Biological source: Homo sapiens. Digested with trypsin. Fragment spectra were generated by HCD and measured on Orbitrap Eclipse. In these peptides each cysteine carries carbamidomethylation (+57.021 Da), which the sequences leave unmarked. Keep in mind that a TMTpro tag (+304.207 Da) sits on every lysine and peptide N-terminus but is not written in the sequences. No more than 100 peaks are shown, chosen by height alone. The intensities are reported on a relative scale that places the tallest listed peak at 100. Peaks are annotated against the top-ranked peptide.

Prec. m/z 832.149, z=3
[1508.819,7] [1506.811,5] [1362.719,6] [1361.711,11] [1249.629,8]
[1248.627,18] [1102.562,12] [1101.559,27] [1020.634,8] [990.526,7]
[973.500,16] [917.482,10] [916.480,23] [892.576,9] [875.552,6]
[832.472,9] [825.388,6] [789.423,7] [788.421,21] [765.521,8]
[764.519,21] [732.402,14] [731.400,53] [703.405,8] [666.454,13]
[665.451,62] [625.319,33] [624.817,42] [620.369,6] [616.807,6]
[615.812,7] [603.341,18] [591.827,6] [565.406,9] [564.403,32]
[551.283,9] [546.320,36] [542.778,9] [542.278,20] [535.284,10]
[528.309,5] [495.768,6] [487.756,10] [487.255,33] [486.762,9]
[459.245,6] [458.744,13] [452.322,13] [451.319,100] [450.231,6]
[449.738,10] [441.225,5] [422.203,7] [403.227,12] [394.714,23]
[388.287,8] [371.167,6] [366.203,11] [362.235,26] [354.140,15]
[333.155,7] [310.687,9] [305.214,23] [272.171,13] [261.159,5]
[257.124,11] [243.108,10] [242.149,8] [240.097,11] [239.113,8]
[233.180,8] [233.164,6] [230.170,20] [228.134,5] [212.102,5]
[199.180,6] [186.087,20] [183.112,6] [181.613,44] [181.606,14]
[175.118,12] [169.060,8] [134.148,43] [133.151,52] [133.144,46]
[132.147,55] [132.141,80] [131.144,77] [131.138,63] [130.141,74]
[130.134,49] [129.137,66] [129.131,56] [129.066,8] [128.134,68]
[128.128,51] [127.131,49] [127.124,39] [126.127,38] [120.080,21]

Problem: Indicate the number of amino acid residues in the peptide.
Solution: The peptide is 18 residues long.

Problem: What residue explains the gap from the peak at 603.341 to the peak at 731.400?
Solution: The gap equals 128.059 and corresponds to glutamine (Q), which has a residue mass of 128.059.

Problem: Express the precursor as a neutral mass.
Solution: Result 2493.425 Da; calc: (m/z − 1.00728) × 3.

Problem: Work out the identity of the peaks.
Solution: 451.319 y1; 132.141 reporter; 131.144 reporter; 130.141 reporter; 128.134 reporter; 129.137 reporter; 131.138 reporter; 665.451 y3; 129.131 reporter; 132.147 reporter; 731.400 b5; 133.151 reporter; 128.128 reporter; 127.131 reporter; 130.134 reporter; 133.144 reporter; 134.148 reporter; 127.124 reporter; 126.127 reporter; 546.320 b3; 564.403 y2; 1101.559 b9; 362.235 b1; 305.214 cleaved tag; 916.480 b7; 764.519 y4; 120.080 immonium F; 788.421 b6; 186.087 int. GQ; 1248.627 b10; 603.341 b4; 973.500 b8; 732.402 b5 isotope; 452.322 y1 isotope; 666.454 y3 isotope; 1102.562 b9 isotope; 257.124 int. QQ; 1361.711 b11; 917.482 b7 isotope; 243.108 int. GQG; 892.576 y5; 565.406 y2 isotope; 242.149 int. IQ; 703.405 a5; 1020.634 y6; 1249.629 b10 isotope; 765.521 y4 isotope; 789.423 b6 isotope; 333.155 int. GQF; 1362.719 b11 isotope; 371.167 int. GQGQ; 875.552 y5-NH3; 233.164 int. FL-CO; 261.159 int. FL; 528.309 b3-H2O; 228.134 int. QV

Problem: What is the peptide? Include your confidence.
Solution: GPSGQGQGQFLIQQVTLK 0.99

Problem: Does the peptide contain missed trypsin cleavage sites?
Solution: Count: 0.